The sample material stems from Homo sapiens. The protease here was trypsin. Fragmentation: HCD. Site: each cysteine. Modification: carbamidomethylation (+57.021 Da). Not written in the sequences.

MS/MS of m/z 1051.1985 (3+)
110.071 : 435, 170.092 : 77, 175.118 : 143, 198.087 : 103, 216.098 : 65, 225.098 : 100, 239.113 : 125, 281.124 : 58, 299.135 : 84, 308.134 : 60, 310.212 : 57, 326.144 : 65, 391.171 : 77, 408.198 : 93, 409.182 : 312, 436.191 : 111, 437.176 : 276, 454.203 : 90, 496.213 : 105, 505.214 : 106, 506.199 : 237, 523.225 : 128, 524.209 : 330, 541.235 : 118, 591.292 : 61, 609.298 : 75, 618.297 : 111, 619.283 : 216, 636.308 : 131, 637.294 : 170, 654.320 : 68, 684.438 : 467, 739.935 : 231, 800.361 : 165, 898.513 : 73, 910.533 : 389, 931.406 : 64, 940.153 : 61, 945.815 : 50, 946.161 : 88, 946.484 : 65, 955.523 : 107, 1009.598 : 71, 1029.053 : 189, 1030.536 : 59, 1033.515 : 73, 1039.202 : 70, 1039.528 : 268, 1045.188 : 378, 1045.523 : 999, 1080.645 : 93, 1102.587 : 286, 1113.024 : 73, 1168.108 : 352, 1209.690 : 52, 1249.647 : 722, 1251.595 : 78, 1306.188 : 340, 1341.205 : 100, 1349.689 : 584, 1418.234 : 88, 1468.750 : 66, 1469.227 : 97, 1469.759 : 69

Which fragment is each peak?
{"175.12": "y1", "684.44": "y6", "910.53": "y8", "1009.60": "y9", "1080.65": "y10", "1209.69": "y11", "739.94": "y13(2+)", "955.52": "y17(2+)", "1029.05": "y18(2+)", "1102.59": "y19(2+)", "1168.11": "y20(2+)", "1249.65": "y21(2+)", "1306.19": "y22(2+)", "1349.69": "y23(2+)", "1418.23": "y24(2+)", "945.82": "y24(3+)", "1468.75": "y25(2+)", "216.10": "b2", "454.20": "b4", "541.24": "b5", "654.32": "b6", "198.09": "b2-H2O", "299.14": "b3-H2O", "436.19": "b4-H2O", "437.18": "b4-NH3", "523.23": "b5-H2O", "524.21": "b5-NH3", "636.31": "b6-H2O", "637.29": "b6-NH3", "800.36": "b7-NH3", "931.41": "b8-NH3", "1113.02": "b19-NH3(2+)", "1045.19": "parent-H2O(3+)", "1045.52": "parent-NH3(3+)", "225.10": "internal HS", "239.11": "internal TH", "308.13": "internal STH-H2O", "310.21": "internal PVL", "326.14": "internal STH", "408.20": "internal IYM", "110.07": "H immonium"}

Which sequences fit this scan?
QSTHSIYMFFNTSELREAVPEPVLLSR [99%]